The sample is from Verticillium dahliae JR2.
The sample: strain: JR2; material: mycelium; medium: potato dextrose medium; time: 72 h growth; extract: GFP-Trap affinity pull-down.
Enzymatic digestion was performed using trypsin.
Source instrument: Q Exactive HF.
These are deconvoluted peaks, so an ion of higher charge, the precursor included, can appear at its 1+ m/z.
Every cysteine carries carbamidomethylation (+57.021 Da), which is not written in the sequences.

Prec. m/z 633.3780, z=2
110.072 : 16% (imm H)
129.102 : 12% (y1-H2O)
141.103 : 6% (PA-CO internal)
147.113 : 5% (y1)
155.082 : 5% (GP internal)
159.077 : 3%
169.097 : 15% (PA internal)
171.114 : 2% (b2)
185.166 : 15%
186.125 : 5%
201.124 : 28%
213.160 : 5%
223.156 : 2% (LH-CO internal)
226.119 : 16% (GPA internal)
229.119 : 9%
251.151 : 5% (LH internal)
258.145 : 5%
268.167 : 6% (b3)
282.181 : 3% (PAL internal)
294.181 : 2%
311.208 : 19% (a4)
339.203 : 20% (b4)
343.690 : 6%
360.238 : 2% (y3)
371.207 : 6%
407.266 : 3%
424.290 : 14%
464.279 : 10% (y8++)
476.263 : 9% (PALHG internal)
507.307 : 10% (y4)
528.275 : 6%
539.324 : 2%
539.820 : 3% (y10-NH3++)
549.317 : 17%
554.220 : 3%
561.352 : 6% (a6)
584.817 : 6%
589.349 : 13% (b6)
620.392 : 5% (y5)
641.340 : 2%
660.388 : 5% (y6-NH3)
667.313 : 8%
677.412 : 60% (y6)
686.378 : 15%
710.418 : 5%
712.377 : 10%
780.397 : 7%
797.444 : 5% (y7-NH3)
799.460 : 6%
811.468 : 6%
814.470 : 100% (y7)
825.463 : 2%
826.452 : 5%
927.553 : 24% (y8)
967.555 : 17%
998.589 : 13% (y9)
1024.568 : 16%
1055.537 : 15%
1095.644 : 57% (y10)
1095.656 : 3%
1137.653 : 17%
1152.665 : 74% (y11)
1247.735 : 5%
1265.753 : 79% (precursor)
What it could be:
  IGPALHGLFGRK 0.99
Modified residues: none | Precursor error: +0.8 ppm | Share of listed intensity explained: 69% | Bonds covered: 10 of 11 | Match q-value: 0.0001 | From protein: Cytochrome c (BJF96_g4246, A0A2J8FGF0) | Organism: Verticillium dahliae | Observed mass: 1264.741 Da | Order not fixed by the main ion series: G10-R11